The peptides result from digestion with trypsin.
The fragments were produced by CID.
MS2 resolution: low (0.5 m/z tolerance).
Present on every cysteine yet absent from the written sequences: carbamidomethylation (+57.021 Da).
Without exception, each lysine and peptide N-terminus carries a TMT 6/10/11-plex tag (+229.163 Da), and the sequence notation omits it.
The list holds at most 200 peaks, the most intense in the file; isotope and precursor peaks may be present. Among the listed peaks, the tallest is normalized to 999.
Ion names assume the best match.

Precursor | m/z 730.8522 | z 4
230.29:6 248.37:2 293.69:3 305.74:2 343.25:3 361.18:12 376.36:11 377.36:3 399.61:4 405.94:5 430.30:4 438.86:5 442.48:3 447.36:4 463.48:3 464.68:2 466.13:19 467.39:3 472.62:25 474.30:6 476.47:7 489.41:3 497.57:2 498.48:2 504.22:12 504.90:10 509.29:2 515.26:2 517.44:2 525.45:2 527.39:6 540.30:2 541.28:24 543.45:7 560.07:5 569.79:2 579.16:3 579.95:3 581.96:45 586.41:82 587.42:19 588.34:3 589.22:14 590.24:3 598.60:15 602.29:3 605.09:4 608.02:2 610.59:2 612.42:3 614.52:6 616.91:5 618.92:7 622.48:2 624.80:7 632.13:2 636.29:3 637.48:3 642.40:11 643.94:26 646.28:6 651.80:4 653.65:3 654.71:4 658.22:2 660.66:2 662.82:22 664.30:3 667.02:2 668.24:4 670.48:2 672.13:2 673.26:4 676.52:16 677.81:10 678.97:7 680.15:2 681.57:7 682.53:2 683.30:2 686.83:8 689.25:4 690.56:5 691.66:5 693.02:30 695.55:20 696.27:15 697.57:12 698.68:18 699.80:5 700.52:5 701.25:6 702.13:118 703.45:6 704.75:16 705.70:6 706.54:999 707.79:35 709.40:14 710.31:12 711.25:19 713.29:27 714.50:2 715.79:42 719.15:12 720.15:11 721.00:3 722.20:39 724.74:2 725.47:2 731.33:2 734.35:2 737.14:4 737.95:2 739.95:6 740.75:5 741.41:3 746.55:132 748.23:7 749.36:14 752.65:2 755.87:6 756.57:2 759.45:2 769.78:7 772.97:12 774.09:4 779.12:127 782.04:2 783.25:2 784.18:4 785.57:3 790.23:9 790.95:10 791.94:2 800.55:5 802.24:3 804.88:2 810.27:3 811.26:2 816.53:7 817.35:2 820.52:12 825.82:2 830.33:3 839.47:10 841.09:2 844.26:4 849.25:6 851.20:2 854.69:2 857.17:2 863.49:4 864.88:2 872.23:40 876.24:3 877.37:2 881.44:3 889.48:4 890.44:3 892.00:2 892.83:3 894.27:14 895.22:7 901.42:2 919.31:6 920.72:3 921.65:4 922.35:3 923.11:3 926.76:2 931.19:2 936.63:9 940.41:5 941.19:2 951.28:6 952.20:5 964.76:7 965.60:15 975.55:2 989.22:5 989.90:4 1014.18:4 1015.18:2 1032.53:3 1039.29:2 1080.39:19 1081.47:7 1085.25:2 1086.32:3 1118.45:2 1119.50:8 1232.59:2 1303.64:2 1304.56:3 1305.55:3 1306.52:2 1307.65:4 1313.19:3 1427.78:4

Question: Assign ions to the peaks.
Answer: 472.62 y(4)++ | 581.96 y(11)-H3PO4+++ | 586.41 y(3) | 587.42 y(3) isotope | 643.94 y(13)-H3PO4+++ | 662.82 y(7)++ | 693.02 y(14)-H3PO4+++ | 706.54 prec-H3PO4++++ | 746.55 b(16)-H3PO4+++ | 779.12 b(16)+++

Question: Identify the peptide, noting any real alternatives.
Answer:
#1 EDDGTFGEYS[Phospho]DAEDHKPLK	0.85
#2 EDDGTFGEY[Phospho]SDAEDHKPLK	0.10
The doubt is over which residue is modified.

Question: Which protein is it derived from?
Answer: Neuronal cell adhesion molecule (Nrcam, Q810U4), residues 1169 to 1187.